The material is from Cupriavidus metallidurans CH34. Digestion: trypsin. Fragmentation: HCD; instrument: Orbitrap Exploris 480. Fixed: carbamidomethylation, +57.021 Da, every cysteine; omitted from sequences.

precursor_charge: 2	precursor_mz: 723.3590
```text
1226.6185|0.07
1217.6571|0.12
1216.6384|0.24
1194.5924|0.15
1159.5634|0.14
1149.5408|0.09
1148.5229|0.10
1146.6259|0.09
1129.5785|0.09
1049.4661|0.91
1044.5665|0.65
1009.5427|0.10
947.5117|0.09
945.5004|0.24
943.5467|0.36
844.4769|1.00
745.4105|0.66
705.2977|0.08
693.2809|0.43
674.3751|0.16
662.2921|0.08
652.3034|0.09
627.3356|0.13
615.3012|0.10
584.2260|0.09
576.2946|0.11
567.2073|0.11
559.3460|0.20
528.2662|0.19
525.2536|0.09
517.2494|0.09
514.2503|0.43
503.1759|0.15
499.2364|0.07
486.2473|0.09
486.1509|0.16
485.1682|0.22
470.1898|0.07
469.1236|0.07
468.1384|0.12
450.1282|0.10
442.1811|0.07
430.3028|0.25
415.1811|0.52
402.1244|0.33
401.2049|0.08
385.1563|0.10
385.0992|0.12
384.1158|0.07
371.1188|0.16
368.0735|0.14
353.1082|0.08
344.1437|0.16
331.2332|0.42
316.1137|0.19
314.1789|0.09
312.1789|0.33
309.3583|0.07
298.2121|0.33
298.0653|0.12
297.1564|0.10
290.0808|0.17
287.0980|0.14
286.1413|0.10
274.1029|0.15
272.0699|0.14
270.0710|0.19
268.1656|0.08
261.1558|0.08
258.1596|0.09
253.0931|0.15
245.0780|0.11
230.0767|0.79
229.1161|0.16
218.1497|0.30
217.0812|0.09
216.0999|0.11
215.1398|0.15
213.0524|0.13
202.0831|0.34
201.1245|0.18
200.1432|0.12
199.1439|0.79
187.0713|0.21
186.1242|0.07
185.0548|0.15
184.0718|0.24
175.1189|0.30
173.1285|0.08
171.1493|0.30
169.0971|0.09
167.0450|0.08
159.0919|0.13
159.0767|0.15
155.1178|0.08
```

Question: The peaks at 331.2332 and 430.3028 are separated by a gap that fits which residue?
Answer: The interval measures 99.0696 and matches valine (V), residue mass 99.0684.

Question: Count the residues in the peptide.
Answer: The peptide has 14 residues.

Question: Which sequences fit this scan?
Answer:
* NDGDTVVADEVIAK, 0.99

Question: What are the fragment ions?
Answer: y8 at 844.4769, b2 at 230.0767, y7 at 745.4105, int. VADE at 415.1811, y3 at 331.2332, y9 at 943.5467, a2 at 202.0831, b4 at 402.1244, y2 at 218.1497, y4 at 430.3028, y12 at 1216.6384, b5-H2O at 485.1682, y5 at 559.3460, b3-NH3 at 270.0710, int. ADE at 316.1137, y2-NH3 at 201.1245, int. DEV at 344.1437, y6 at 674.3751, b5-NH3 at 486.1509, int. GDT at 274.1029, b5 at 503.1759, b3 at 287.0980, b2-NH3 at 213.0524, b4-NH3 at 385.0992, int. VAD at 286.1413, b6-H2O at 584.2260, b4-H2O at 384.1158